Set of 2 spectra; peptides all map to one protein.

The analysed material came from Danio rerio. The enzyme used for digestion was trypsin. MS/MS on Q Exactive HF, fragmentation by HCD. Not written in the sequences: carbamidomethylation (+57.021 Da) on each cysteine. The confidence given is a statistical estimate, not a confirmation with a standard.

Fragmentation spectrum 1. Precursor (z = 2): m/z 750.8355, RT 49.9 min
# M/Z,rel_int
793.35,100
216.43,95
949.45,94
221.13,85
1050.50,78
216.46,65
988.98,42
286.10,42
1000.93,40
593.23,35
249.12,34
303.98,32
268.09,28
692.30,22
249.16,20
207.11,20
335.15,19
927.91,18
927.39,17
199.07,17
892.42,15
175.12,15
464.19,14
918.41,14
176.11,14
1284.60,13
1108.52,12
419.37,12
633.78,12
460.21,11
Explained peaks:
175.12  y1
335.15  y2
464.19  y3
593.23  y4
692.30  y5
793.35  y6
892.42  y7
949.45  y8
1050.50  y9
1284.60  y11
633.78  y11-18^2
199.07  b2-18
286.10  b3-18
221.13  int FT-28
249.12  int FT
Likeliest peptide: DTSFTGVTVEECR
Assignment confidence: confident

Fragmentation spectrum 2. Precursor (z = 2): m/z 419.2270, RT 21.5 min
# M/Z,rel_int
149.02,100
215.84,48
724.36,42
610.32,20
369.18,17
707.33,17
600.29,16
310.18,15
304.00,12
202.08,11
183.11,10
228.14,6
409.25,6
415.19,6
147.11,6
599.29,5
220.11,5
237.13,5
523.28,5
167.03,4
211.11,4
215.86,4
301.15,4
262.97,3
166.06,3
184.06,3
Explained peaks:
147.11  y1
310.18  y2
409.25  y3
523.28  y4
610.32  y5
724.36  y6
228.14  b2
707.33  y6-17
211.11  b2-17
301.15  int SNV
415.19  int NSNV
Likeliest peptide: INSNVYK
Assignment confidence: confident

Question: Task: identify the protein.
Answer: Ubiquinol-cytochrome-c reductase complex assembly factor 2 (uqcc2, Q6PBU7).

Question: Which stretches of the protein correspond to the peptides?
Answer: INSNVYK (63-69), DTSFTGVTVEECR (77-89).

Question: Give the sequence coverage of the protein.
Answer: 20 of 129 residues (16%).